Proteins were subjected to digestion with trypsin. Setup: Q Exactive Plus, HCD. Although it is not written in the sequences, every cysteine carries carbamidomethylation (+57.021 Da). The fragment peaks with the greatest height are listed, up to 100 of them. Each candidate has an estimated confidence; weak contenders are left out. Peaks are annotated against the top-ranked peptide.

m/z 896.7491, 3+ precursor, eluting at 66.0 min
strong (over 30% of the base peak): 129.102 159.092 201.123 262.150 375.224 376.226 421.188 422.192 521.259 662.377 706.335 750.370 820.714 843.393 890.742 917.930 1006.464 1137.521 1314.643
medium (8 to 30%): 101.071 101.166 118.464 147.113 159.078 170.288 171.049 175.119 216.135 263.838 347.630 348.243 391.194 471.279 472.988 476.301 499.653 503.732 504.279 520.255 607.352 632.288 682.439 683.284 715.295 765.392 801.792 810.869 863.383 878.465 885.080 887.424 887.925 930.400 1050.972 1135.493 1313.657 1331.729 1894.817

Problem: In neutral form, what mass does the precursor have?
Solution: M = (m/z − 1.00728) × 3 = 2687.225 Da.

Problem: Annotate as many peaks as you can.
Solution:
ion	m/z
y1 +R	175.12
y2 +S	262.15
y3 +E	391.19
y4 +L	504.28
y6 +SD	706.34
y7 +H	843.39
y8 +Y	1006.46
y8^2	503.73
y9 +E	1135.49
y10^2 +Q	632.29
y14^2	810.87
y16^2 +TL	917.93
y20^2	1137.52
y21^3 +W	820.71
a2	201.12
prec-H2O^3	890.74
imm. Q	101.07
imm. W	159.09

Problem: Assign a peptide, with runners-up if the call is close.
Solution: {"EVWSSHQTLSAQAQEYHSDLESR": "confident, 99%"}